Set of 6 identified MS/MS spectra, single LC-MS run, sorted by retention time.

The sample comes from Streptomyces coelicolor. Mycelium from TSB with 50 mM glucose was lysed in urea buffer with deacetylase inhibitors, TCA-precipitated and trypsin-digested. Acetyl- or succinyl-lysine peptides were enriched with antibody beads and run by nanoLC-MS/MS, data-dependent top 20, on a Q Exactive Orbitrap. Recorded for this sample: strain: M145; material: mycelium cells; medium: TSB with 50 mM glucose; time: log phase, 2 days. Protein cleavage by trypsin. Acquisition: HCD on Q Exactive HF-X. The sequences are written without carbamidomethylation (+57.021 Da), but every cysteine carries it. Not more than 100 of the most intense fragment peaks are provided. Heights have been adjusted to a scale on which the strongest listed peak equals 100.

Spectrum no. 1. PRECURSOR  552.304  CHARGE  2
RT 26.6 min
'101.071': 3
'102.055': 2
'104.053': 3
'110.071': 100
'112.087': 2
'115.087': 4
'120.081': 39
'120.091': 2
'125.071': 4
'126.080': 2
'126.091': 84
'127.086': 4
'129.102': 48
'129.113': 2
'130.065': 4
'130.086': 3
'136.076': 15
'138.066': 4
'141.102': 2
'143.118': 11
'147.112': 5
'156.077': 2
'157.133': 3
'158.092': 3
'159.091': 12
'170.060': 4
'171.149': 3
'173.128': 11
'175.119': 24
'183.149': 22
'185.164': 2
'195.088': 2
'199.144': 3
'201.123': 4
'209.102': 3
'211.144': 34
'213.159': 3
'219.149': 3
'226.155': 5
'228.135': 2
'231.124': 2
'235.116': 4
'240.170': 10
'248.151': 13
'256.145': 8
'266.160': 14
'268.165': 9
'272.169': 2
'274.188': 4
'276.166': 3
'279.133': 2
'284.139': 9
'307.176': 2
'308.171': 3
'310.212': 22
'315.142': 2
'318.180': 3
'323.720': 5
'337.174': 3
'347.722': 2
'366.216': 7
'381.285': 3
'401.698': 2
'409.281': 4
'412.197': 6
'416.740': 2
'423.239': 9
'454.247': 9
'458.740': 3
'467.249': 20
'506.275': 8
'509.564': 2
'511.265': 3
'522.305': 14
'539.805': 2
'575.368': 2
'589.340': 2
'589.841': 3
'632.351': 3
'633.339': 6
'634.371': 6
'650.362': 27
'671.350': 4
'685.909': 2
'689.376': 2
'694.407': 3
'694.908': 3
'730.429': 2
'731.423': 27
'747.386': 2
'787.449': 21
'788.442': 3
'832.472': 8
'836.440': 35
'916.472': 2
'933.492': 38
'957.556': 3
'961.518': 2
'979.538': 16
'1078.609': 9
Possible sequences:
- K[Acetyl]PWQVFTR (0.99)
Protein's organism: Streptomyces coelicolor | Order taken from the database: none
Matched peaks:
- 101.071: imm. Q
- 112.087: imm. R-NH3
- 120.081: imm. F
- 126.091: imm. K(ac)-NH3
- 129.113: imm. R
- 143.118: a1
- 158.092: y1-NH3
- 159.091: imm. W
- 175.119: y1
- 240.170: a2
- 268.165: b2
- 276.166: y2
- 412.197: PWQ internal
- 423.239: y3
- 454.247: b3
- 458.740: y7-NH3(2+)
- 467.249: y7(2+)
- 511.265: PWQV internal
- 522.305: y4
- 632.351: y5-H2O
- 633.339: y5-NH3
- 650.362: y5
- 836.440: y6
- 916.472: y7-NH3
- 933.492: y7

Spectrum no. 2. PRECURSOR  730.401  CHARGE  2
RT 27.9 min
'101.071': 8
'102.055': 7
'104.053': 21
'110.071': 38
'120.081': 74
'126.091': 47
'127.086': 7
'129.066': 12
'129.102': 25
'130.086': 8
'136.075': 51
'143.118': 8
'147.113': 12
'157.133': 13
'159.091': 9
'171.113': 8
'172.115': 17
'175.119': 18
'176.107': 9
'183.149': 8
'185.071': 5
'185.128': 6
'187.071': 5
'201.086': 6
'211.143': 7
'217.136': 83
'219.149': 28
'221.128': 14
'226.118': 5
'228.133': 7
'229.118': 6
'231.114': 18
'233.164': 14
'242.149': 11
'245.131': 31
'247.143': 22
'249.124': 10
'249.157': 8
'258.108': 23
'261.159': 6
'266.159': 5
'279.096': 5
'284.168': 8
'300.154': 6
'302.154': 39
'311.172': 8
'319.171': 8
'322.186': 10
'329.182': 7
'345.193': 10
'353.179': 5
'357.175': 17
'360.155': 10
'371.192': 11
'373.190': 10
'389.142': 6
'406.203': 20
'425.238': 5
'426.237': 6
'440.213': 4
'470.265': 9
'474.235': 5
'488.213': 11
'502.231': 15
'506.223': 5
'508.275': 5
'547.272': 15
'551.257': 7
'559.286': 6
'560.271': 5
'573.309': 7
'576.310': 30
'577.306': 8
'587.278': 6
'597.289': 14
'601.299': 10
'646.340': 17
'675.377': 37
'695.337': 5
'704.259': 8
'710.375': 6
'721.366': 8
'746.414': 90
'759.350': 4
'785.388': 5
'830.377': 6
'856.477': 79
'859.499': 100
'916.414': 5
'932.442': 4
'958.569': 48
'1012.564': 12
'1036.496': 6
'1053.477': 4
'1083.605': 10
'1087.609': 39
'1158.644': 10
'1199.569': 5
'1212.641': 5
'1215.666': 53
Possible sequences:
- MLGAEVIAVK[Acetyl]SGSR (0.99)
Protein's organism: Streptomyces coelicolor | Order taken from the database: M1-L2, G12-S13
Matched peaks:
- 101.071: GA-CO internal
- 102.055: imm. E
- 104.053: imm. M
- 126.091: imm. K(ac)-NH3
- 129.066: GA internal
- 143.118: imm. K(ac)
- 157.133: IA-CO internal
- 171.113: LG internal
- 175.119: y1
- 185.128: IA internal
- 201.086: AE internal
- 217.136: a2
- 229.118: EV internal
- 242.149: LGA internal
- 245.131: b2
- 258.108: GAE internal
- 300.154: AEV internal
- 302.154: b3
- 319.171: y3
- 345.193: a4
- 357.175: GAEV internal
- 371.192: LGAE internal
- 373.190: b4
- 406.203: y4
- 474.235: a5
- 502.231: b5
- 559.286: y5-NH3
- 573.309: a6
- 576.310: y5
- 601.299: b6
- 675.377: y6
- 746.414: y7
- 859.499: y8
- 958.569: y9
- 1087.609: y10
- 1158.644: y11
- 1215.666: y12

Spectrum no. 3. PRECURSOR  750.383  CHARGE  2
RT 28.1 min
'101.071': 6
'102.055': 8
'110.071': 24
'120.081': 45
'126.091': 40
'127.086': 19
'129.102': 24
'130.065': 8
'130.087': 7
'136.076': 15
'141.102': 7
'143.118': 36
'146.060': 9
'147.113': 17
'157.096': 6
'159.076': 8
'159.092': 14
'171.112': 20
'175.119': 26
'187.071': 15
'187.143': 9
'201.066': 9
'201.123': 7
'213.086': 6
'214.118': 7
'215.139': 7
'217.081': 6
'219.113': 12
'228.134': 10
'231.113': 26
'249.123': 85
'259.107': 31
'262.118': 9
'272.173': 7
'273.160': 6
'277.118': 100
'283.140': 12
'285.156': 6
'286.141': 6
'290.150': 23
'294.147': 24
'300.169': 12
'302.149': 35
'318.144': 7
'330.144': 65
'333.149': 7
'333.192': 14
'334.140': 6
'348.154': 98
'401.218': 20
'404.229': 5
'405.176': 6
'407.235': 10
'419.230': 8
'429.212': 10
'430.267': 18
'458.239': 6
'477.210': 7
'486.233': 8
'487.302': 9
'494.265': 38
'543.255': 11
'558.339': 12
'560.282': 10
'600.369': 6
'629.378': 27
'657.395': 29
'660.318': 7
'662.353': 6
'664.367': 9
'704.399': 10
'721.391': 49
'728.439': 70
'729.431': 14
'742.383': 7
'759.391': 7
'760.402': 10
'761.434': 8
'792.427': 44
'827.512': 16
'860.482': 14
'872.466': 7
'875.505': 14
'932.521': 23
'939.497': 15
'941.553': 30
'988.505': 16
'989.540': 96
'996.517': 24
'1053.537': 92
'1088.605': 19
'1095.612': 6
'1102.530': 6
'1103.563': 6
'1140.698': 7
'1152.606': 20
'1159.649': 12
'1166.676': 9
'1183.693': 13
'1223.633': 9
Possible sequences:
- EFAVGGFAGK[Acetyl]SLM[Oxidation]K (0.99)
Protein's organism: Streptomyces coelicolor | Order taken from the database: E1-F2
Matched peaks:
- 102.055: a1
- 120.081: imm. F
- 126.091: imm. K(ac)-NH3
- 129.102: y1-H2O
- 130.087: y1-NH3
- 143.118: imm. K(ac)
- 147.113: y1
- 157.096: VG internal
- 171.112: AV internal
- 201.123: SL internal
- 214.118: VGG internal
- 219.113: FA internal
- 228.134: GK[Acetyl] internal
- 249.123: a2
- 259.107: b2-H2O
- 262.118: GGF internal
- 277.118: b2
- 285.156: AVGG internal
- 294.147: y2
- 330.144: b3-H2O
- 348.154: b3
- 407.235: y3
- 429.212: b4-H2O
- 430.267: y4-CH4SO
- 486.233: b5-H2O
- 494.265: y4
- 543.255: b6-H2O
- 600.369: y5-CH4SO
- 657.395: y6-CH4SO
- 664.367: y5
- 721.391: y6
- 792.427: y7
- 932.521: y9-CH4SO
- 939.497: y8
- 989.540: y10-CH4SO
- 996.517: y9
- 1053.537: y10
- 1088.605: y11-CH4SO
- 1152.606: y11
- 1159.649: y12-CH4SO
- 1223.633: y12

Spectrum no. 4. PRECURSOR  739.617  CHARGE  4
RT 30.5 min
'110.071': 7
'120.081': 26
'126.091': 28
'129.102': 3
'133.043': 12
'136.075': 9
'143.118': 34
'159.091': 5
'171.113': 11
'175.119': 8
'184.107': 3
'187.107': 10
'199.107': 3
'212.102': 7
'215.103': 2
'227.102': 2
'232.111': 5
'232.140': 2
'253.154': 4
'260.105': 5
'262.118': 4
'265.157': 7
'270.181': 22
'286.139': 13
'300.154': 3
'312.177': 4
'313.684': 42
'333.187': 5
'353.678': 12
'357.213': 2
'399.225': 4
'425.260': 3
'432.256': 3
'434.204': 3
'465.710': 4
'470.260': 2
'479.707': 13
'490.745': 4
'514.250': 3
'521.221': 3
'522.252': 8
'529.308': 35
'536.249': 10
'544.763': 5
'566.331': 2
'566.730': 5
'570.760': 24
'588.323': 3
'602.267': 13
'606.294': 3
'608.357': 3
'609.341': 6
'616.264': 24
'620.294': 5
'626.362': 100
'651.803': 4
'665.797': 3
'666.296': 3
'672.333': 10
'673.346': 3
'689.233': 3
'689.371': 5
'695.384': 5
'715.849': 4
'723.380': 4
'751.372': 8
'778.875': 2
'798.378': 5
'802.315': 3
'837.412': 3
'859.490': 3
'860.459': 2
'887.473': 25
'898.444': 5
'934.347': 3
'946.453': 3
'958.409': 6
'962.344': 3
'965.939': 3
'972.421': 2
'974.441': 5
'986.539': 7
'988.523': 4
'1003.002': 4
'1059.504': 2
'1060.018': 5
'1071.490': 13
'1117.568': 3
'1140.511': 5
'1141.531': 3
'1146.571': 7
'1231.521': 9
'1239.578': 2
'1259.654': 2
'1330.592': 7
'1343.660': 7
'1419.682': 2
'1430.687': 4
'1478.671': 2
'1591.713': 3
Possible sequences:
- GIDVEGVTHVINYQSPEEEK[Acetyl]TYLHR (0.99)
Protein's organism: Streptomyces coelicolor | Order taken from the database: G1-I2, V4-E5, G6-Q14, P16-E17, E19-K20
Matched peaks:
- 110.071: imm. H
- 126.091: imm. K(ac)-NH3
- 136.075: imm. Y
- 143.118: a2
- 171.113: b2
- 175.119: y1
- 286.139: b3
- 312.177: y2
- 425.260: y3
- 514.250: b5
- 588.323: y4
- 672.333: y10(2+)
- 689.371: y5
- 715.849: y11(2+)
- 988.523: y7
- 1117.568: y8
- 1343.660: y10
- 1430.687: y11

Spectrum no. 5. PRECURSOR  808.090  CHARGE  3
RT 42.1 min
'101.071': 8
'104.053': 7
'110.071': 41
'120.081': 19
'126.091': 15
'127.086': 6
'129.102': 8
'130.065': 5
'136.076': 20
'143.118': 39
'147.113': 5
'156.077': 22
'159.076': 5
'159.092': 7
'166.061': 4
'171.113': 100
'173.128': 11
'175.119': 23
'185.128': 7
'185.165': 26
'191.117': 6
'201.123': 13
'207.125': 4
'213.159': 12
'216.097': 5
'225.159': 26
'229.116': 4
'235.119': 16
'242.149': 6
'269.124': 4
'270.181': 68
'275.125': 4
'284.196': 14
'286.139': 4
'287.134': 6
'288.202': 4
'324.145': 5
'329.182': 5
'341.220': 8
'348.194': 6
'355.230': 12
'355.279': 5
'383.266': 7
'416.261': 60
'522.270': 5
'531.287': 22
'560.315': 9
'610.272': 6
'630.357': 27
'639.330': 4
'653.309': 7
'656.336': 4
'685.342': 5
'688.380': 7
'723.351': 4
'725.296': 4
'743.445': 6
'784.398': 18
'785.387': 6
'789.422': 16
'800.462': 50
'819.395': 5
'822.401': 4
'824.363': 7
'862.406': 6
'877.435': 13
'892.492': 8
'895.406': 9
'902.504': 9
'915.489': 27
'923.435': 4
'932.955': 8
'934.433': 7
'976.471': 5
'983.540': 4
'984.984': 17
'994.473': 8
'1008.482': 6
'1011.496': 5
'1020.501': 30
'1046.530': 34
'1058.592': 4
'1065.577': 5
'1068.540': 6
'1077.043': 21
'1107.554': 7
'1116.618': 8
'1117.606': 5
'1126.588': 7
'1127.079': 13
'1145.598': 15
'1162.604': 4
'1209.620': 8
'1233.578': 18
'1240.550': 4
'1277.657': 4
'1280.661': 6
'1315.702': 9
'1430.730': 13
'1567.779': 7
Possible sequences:
- VAVIASQWHDK[Acetyl]VMDGLVDGALR (0.99)
Protein's organism: Streptomyces coelicolor | Order taken from the database: V1-A2, S6-Q7, G19-A20
Matched peaks:
- 101.071: imm. Q
- 104.053: imm. M
- 110.071: imm. H
- 126.091: imm. K(ac)-NH3
- 143.118: a2
- 159.076: AS internal
- 159.092: imm. W
- 171.113: b2
- 175.119: y1
- 185.128: IA internal
- 185.165: VI-CO internal
- 213.159: VI internal
- 216.097: SQ internal
- 242.149: GAL internal
- 269.124: ASQ-H2O internal
- 270.181: b3
- 284.196: AVI internal
- 286.139: DK[Acetyl] internal
- 287.134: ASQ internal
- 288.202: y2
- 324.145: WH internal
- 383.266: b4
- 416.261: y4
- 522.270: HDK[Acetyl]V internal
- 531.287: y5
- 630.357: y6
- 639.330: b11(2+)
- 743.445: y7
- 784.398: y14(2+)
- 800.462: y8
- 877.435: y15(2+)
- 915.489: y9
- 932.955: y16-NH3(2+)
- 976.471: y17-NH3(2+)
- 984.984: y17(2+)
- 1011.496: y18-H2O(2+)
- 1020.501: y18(2+)
- 1046.530: y10
- 1068.540: y19-NH3(2+)
- 1077.043: y19(2+)
- 1107.554: b10
- 1126.588: y20(2+)
- 1127.079: y20(2+)+i
- 1145.598: y11
- 1277.657: b11
- 1315.702: y12
- 1430.730: y13
- 1567.779: y14

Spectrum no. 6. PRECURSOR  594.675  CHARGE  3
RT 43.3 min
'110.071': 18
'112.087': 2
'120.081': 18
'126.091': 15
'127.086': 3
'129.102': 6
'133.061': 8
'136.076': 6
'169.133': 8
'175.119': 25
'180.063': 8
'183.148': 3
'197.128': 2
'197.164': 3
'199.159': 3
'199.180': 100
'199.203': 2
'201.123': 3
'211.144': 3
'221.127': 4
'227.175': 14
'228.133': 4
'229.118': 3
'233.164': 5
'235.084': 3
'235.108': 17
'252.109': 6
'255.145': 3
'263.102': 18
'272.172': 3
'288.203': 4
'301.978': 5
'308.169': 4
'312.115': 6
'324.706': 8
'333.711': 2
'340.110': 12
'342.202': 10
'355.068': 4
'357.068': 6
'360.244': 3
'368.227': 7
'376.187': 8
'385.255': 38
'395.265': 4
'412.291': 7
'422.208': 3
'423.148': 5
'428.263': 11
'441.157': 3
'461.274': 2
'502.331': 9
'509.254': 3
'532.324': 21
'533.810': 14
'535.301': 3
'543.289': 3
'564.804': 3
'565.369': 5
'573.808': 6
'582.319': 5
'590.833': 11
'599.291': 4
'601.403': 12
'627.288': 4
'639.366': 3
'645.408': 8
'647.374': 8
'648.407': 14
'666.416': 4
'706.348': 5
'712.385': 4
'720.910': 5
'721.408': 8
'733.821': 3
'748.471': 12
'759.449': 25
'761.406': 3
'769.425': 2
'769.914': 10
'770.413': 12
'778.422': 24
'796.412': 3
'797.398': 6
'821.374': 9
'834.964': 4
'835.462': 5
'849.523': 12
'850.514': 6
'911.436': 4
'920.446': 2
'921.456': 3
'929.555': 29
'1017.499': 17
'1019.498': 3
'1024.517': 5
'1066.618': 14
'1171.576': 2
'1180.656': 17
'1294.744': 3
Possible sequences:
- LIDFINHK[Acetyl]NLFPLR (0.99)
Protein's organism: Streptomyces coelicolor | Order taken from the database: none
Matched peaks:
- 110.071: imm. H
- 112.087: imm. R-NH3
- 120.081: imm. F
- 126.091: imm. K(ac)-NH3
- 175.119: y1
- 183.148: PL-CO internal
- 199.180: a2
- 201.123: ID-CO internal
- 211.144: PL internal
- 227.175: b2
- 228.133: IN internal
- 229.118: ID internal
- 235.108: DF-CO internal
- 252.109: NH internal
- 263.102: DF internal
- 288.203: y2
- 308.169: HK[Acetyl] internal
- 342.202: b3
- 368.227: y3-NH3
- 376.187: IDF internal
- 385.255: y3
- 532.324: y4
- 533.810: y8(2+)
- 535.301: INHK[Acetyl] internal
- 582.319: y9-NH3(2+)
- 590.833: y9(2+)
- 645.408: y5
- 647.374: y10(2+)
- 720.910: y11(2+)
- 721.408: y11(2+)+i
- 759.449: y6
- 769.914: y12-NH3(2+)
- 770.413: y12-NH3(2+)+i
- 778.422: y12(2+)
- 834.964: y13(2+)
- 835.462: y13(2+)+i
- 929.555: y7
- 1066.618: y8
- 1180.656: y9